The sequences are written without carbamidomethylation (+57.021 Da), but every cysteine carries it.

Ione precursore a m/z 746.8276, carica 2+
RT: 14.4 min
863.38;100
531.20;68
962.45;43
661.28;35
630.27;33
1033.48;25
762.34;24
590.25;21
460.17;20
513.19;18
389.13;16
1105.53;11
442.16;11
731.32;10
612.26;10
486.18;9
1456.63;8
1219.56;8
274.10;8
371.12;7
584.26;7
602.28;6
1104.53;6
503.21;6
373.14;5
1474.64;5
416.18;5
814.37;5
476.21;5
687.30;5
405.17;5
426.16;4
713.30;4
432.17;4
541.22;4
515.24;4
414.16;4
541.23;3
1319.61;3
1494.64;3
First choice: DSADAAVTTANADDR [99%]
Modified residues: none; Chemical formula: C57H93N19O28; Mass error: -2.1 ppm; Share of listed intensity explained: 84%; Bonds covered: 10 of 14; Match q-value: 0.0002; Protein match: TonB-dependent receptor (CCNA_00028, A0A0H3C5S7); Protein positions: 39-53; Organism: Caulobacter vibrioides; Measured neutral mass: 1491.641 Da; Cleavage: one end was not made by the enzyme; Residues whose order the peaks leave open: D1-A3, D13-R15
Fragment ions:
| m/z | ion |
|---|---|
| 274.10 | b3 |
| 371.12 | b4-18 |
| 389.13 | b4 |
| 405.17 | y3 |
| 432.17 | a5 |
| 442.16 | b5-18 |
| 460.17 | b5 |
| 476.21 | y4 |
| 503.21 | a6 |
| 513.19 | b6-18 |
| 531.20 | b6 |
| 590.25 | y5 |
| 602.28 | a7 |
| 612.26 | b7-18 |
| 630.27 | b7 |
| 661.28 | y6 |
| 731.32 | b8 |
| 762.34 | y7 |
| 863.38 | y8 |
| 962.45 | y9 |
| 1033.48 | y10 |
| 1104.53 | y11 |
| 1219.56 | y12 |

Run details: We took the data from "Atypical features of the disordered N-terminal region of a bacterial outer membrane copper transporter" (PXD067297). Taxonomy: Caulobacter vibrioides NA1000. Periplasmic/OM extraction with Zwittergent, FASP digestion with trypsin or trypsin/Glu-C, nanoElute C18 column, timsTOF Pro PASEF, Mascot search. Sample details: strain: NA1000; medium: PYE. Digestion of the proteins employed trypsin. Data were collected on timsTOF Pro.